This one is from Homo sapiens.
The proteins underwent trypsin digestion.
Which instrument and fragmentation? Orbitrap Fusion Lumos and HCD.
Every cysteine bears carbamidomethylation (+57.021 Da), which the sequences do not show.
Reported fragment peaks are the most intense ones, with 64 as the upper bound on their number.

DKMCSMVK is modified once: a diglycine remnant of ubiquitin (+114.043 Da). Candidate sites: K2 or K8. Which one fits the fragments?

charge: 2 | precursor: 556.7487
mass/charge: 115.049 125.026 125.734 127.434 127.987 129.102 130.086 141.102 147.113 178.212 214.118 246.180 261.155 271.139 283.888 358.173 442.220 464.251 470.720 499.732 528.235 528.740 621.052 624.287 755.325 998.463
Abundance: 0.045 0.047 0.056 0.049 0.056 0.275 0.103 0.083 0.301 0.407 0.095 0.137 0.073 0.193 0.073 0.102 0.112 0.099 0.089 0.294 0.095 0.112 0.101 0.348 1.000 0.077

On the basis of y1 at 147.113, y5 at 624.287 and y6 at 755.325, the site that fits is K2, not K8. K2 is the modified position, so the peptide reads DK(gg)MCSMVK.

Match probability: 0.99
Fragment assignments: [(129.102, "y1-H2O"), (130.086, "y1-NH3"), (147.113, "y1"), (246.180, "y2"), (358.173, "b2"), (464.251, "y4"), (624.287, "y5"), (755.325, "y6")]